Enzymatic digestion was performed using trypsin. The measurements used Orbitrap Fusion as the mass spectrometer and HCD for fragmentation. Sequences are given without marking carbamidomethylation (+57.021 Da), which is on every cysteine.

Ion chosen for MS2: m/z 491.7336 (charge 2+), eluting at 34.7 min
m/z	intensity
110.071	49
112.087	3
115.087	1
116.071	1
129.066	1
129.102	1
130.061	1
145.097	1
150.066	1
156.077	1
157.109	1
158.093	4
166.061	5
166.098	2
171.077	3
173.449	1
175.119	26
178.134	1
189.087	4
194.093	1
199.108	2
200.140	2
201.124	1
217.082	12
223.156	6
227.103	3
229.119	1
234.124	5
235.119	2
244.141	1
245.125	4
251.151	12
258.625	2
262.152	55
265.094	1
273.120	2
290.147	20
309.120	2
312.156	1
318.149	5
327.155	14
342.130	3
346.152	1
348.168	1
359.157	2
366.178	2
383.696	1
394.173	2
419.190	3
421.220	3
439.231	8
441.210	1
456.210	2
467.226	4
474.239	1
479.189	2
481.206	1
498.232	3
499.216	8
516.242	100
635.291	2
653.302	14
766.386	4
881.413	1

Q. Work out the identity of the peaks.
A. 175.12 [y(1)], 290.15 [y(2)], 419.19 [y(3)], 516.24 [y(4)], 258.63 [y(4)++], 653.30 [y(5)], 327.16 [y(5)++], 766.39 [y(6)], 383.70 [y(6)++], 881.41 [y(7)], 441.21 [y(7)++], 217.08 [b(2)], 467.23 [b(4)], 157.11 [y(1)-H2O], 158.09 [y(1)-NH3], 273.12 [y(2)-NH3], 498.23 [y(4)-H2O], 499.22 [y(4)-NH3], 635.29 [y(5)-H2O], 318.15 [y(5)-H2O++], 312.16 [b(3)-H2O], 189.09 [a(2)], 439.23 [a(4)], 199.11 [internal PE-CO], 201.12 [internal DL-CO], 223.16 [internal LH-CO], 227.10 [internal PE], 229.12 [internal DL], 235.12 [internal HP], 251.15 [internal LH], 342.13 [internal PED], 366.18 [internal DLH], 479.19 [internal HPED], 110.07 [immonium H], 112.09 [immonium R-NH3]

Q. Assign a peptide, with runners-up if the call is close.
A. TDLHPEDR (prob. 0.99)